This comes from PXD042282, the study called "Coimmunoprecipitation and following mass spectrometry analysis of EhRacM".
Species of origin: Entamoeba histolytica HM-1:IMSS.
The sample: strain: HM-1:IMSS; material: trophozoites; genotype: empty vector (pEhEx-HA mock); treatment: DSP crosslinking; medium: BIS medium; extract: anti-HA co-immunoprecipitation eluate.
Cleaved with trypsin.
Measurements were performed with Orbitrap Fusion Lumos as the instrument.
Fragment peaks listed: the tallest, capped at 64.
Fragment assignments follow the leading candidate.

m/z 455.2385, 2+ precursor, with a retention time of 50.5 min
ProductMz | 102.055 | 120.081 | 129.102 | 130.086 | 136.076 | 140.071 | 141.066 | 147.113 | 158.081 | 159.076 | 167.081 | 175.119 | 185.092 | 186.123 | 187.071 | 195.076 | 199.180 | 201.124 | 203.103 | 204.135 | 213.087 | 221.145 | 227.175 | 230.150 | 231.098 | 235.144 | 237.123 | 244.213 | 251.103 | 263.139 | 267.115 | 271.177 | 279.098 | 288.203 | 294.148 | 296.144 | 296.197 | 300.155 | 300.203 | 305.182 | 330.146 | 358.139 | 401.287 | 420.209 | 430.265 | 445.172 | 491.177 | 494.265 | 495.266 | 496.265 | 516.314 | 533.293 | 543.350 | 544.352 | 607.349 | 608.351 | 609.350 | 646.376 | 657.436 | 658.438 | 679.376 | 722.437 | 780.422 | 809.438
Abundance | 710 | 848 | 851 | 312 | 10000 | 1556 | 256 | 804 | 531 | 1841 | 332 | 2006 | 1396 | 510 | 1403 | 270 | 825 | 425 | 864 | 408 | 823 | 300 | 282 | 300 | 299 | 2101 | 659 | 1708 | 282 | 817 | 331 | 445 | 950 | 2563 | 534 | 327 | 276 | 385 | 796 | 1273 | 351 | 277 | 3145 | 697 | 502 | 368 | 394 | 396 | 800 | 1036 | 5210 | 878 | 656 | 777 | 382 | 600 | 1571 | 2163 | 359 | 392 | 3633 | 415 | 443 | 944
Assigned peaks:
175.119 y1 +R
288.203 y2 +L
401.287 y3 +I
516.314 y4 +D
679.376 y5 +Y
780.422 y6 +T
231.098 b2 +ET
271.177 y2-NH3
213.087 b2-H2O
491.177 b4-H2O
102.055 a1
203.103 a2
199.180 int(IL-CO)
227.175 int(IL)
251.103 int(YD-CO)
279.098 int(YD)
136.076 immonium Y
Sequences that fit: {"ETYDILR": "secure"}
Monoisotopic mass: 908.4603 Da
Share of listed intensity explained: 48%
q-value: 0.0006
Source protein: Vacuolar protein sorting-associated protein 29 (EHI_025270, A0A8U0WPU6)
Protein positions: 44-50
Residues whose order the peaks leave open: none
Looks chimeric with: VYLLDTGK, charge 2, m/z 454.76; its peaks: y1 147.113, y2 204.135, b2 263.139, y3 305.182, y4 420.209, y5 533.293, y6 646.376, y7 809.438